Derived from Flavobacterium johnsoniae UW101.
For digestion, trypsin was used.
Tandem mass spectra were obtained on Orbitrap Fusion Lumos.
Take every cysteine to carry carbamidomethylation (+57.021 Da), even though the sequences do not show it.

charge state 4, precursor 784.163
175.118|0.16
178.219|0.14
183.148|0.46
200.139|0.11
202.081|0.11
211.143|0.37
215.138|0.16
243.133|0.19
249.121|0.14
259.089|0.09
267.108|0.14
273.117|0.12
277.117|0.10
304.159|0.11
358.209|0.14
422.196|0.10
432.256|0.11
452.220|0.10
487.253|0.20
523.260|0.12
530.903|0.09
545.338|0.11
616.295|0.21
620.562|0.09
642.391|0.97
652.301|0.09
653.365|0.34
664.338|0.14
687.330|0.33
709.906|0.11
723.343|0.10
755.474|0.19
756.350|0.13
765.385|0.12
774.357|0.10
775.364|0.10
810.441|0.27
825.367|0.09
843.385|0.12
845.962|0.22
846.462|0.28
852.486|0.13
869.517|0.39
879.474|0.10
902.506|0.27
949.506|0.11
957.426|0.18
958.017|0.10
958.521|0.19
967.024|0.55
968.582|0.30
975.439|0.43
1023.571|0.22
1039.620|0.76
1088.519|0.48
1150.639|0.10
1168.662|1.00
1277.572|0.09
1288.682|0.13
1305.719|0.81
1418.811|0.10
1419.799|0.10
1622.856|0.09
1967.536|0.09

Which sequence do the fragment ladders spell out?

Precursor record: m/z 784.163 | charge 4+ | neutral mass 3132.623 Da.

y-ion series, C-terminus onward, starting at 19.018 (water plus a proton):
y1 175.118: +156.100 = R
y2 304.159: +129.041 = E
y3 432.256: +128.097 = K
y4 545.338: +113.082 = L/I
y5 642.391: +97.053 = P
y6 755.474: +113.083 = L/I
y7 869.517: +114.043 = N
y8 968.582: +99.065 = V
y9 1039.620: +71.038 = A
y10 1168.662: +129.042 = E
y11 1305.719: +137.057 = H
y12 1418.811: +113.092 = L/I
The last y ion falls 1714.82 short of MH+, which corresponds to a gap (residues unknown)

b ladder, starting at 1.007 for a proton, read from the N-terminus:
b2 211.143: +210.136 = a gap consistent with L/I + P
b3 358.209: +147.066 = F
b4 487.253: +129.044 = E
b5 616.295: +129.042 = E
b6 687.330: +71.035 = A
b7 774.357: +87.027 = S
b9 975.439: +201.082 = a gap consistent with N + S
b10 1088.519: +113.080 = L/I

b 1088.519 plus y 1418.811 differs from the neutral mass plus two protons by 627.31 = a gap (residues unknown)

The steps fix <gap 210.136>FEEAS<gap 201.082>L<gap 627.31>LHEAVNLPLKER, where a mass stands for residues that they leave open. Read L as L or I.

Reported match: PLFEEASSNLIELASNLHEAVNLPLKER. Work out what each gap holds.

Gap 210.136 -> PL (210.137)
Gap 201.082 -> SN (201.075)
Gap 627.31 -> IELASN (627.323)
Whole peptide: calculated 3132.646 Da, measured 3132.623.

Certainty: firm, 99%
Explained peaks: 175.118 [y1], 183.148 [a2], 202.081 [int SN], 211.143 [b2], 215.138 [int IE-CO], 243.133 [int IE], 249.121 [int FE-CO], 259.089 [int EE], 267.108 [int HE], 273.117 [int ASN], 277.117 [int FE], 304.159 [y2], 358.209 [b3], 432.256 [y3], 452.220 [int SNLH], 487.253 [b4], 545.338 [y4], 616.295 [b5], 642.391 [y5], 653.365 [y11²⁺], 687.330 [b6], 709.906 [y12²⁺], 755.474 [y6], 756.350 [b7-H2O], 774.357 [b7], 810.441 [y14²⁺], 843.385 [b8-H2O], 845.962 [y15²⁺], 846.462 [y15²⁺ isotope], 852.486 [y7-NH3], 869.517 [y7], 902.506 [y16²⁺], 957.426 [b9-H2O], 958.017 [y17-H2O²⁺], 958.521 [y17-H2O²⁺ isotope], 967.024 [y17²⁺], 968.582 [y8], 975.439 [b9], 1023.571 [y18²⁺], 1039.620 [y9], 1088.519 [b10], 1168.662 [y10], 1288.682 [y11-NH3], 1305.719 [y11], 1418.811 [y12]